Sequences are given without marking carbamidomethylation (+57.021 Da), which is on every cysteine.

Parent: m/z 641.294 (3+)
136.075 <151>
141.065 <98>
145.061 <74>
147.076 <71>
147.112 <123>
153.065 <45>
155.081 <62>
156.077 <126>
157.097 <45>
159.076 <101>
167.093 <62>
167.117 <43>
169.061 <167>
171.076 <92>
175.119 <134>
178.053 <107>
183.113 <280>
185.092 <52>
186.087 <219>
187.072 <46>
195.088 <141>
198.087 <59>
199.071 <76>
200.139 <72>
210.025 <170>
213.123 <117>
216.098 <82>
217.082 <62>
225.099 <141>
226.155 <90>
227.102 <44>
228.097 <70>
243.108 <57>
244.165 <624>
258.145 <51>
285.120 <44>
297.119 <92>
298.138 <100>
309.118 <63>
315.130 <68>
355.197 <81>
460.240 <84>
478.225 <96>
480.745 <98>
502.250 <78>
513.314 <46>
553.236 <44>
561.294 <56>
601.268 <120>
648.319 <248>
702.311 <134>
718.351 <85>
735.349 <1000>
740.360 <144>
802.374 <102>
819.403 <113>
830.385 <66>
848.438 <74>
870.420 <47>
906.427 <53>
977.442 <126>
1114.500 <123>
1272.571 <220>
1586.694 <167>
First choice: GQGEQGSTGGTNISSTSEPK (prob. 90%)
PTMs: none
Molecular formula: C75H124N24O35
Calculated mass: 1920.8661 Da
Intensity explained: 42%
Bonds covered: 9 of 19
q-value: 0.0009
Protein: Extracellular matrix protein 1 (ECM1, Q16610)
Position in protein: 519-538
Species: Homo sapiens
Order taken from the database: G1-Q2, E4-N12, S17-E18
Assigned peaks: [(735.349, "y7"), (244.165, "y2"), (648.319, "y6"), (186.087, "b2"), (169.061, "b2-NH3"), (225.099, "b3-H2O"), (147.112, "y1"), (297.119, "QGE-H2O internal"), (226.155, "y2-H2O"), (460.240, "y4"), (216.098, "TGG internal"), (355.197, "y3-H2O"), (848.438, "y8"), (315.130, "QGE internal"), (198.087, "TGG-H2O internal"), (243.108, "b3"), (561.294, "y5")]

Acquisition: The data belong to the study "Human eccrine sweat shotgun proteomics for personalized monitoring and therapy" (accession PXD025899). Organism: Homo sapiens. Sample details: material: eccrine sweat; clinical group: healthy. Cleaved with trypsin. The experiment used Q Exactive Plus as its mass spectrometer. Fragment peaks have been charge-reduced to 1+ wherever their charge could be determined.